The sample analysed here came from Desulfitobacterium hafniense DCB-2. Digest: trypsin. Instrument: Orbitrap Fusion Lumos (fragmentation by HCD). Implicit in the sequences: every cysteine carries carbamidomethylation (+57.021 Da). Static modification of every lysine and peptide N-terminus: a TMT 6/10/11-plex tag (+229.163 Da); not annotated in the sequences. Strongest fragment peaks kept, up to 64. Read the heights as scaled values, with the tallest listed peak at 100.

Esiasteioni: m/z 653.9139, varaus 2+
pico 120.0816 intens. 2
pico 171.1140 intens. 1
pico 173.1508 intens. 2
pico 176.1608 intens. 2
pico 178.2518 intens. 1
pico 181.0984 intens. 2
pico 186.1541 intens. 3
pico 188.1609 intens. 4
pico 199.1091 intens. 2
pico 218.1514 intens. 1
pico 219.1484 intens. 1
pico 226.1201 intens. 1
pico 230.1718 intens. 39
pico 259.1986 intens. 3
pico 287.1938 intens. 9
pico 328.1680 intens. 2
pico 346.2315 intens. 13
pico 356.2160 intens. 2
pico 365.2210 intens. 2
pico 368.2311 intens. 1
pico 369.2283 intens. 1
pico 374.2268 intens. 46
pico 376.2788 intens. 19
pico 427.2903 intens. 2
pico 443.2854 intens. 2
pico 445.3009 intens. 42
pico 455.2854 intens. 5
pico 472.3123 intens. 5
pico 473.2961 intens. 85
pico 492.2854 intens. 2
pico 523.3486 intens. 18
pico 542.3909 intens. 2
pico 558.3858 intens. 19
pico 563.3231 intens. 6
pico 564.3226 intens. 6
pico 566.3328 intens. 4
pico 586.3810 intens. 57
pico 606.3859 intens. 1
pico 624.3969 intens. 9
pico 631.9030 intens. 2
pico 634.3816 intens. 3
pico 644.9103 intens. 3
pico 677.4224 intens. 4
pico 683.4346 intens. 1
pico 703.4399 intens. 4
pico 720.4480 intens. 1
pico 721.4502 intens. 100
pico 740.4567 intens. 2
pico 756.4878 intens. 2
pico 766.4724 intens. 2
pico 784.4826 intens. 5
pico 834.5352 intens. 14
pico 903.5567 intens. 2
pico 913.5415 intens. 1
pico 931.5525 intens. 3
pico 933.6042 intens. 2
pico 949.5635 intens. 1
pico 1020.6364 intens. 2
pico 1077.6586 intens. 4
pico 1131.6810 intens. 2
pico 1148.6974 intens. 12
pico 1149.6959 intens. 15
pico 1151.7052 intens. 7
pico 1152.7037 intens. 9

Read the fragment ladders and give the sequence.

Precursor record: m/z 653.9139 | charge 2+ | neutral mass 1305.813 Da.

Here is the y series, read from the C-terminus and starting from water plus a proton (19.018):
y1 376.2788: +357.2610 = K(+229.16)
y2 523.3486: +147.0698 = F
y3 624.3969: +101.0483 = T
y4 721.4502: +97.0533 = P
y5 834.5352: +113.0850 = L/I
y6 933.6042: +99.0690 = V
y7 1020.6364: +87.0322 = S
The gap from the last y ion to the whole peptide (MH+) is 286.18, which corresponds to G with the terminal +229.16

Here is the b series, read from the N-terminus and starting from a proton (1.007):
b1 287.1938: +286.1865 = G with the terminal +229.16
b2 374.2268: +87.0330 = S
b3 473.2961: +99.0693 = V
b4 586.3810: +113.0849 = L/I
b5 683.4346: +97.0536 = P
b6 784.4826: +101.0480 = T
b7 931.5525: +147.0699 = F
Subtracting water and the last b ion from MH+: 357.26 = K(+229.16)

The peptide that matches is GSVIPTFK, with a calculated mass of 1305.806 Da. Note that the steps do not separate L from I.

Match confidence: 0.99
Fragment annotation:
- y1, 376.2788
- y2, 523.3486
- y3, 624.3969
- y4, 721.4502
- y5, 834.5352
- y6, 933.6042
- y7, 1020.6364
- b1, 287.1938
- b2, 374.2268
- b3, 473.2961
- b4, 586.3810
- b5, 683.4346
- b6, 784.4826
- b7, 931.5525
- y3-18, 606.3859
- y4-18, 703.4399
- b2-18, 356.2160
- b3-18, 455.2854
- b6-18, 766.4724
- b7-18, 913.5415
- a1, 259.1986
- a2, 346.2315
- a3, 445.3009
- a4, 558.3858
- a6, 756.4878
- a7, 903.5567
- precursor-18^2, 644.9103
- internal PT-28, 171.1140
- internal PT-18, 181.0984
- internal PT, 199.1091
- immonium F, 120.0816
- tag ion, 230.1718